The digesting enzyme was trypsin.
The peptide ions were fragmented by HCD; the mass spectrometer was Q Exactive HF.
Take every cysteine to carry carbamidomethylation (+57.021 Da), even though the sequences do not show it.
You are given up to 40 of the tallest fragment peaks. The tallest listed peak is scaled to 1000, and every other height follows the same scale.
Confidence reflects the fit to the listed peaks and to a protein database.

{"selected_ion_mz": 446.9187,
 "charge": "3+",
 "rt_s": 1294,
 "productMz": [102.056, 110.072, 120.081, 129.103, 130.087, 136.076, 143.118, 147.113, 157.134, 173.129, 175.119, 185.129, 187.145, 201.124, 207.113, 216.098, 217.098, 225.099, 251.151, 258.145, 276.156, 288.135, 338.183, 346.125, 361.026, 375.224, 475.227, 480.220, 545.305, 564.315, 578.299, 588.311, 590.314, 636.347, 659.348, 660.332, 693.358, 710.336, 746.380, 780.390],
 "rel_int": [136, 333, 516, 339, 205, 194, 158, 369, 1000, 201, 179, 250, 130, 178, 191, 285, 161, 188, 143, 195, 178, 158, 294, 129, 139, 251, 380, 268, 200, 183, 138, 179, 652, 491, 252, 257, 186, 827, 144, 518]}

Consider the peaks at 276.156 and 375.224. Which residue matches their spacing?
Peak-to-peak difference 99.068; matches valine (V), residue mass 99.068.

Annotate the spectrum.
y1 = 147.11, y2 = 276.16, y3 = 375.22, y5 = 590.31, b2 = 201.12, b3 = 338.18, b7 = 636.35, y1-H2O = 129.10, y1-NH3 = 130.09, y2-H2O = 258.15, b12-NH3 2+ = 588.31, a2 = 173.13, imm. E = 102.06, imm. H = 110.07

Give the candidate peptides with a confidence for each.
ISHLAGGISQVEK
Estimated probability: 99%

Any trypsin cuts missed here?
No missed cleavages.

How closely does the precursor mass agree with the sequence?
By calculation the m/z is 446.9174, which means an error of +3.0 ppm.

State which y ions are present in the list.
y1, y2, y3 and y5.

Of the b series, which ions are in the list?
b2, b3 and b7.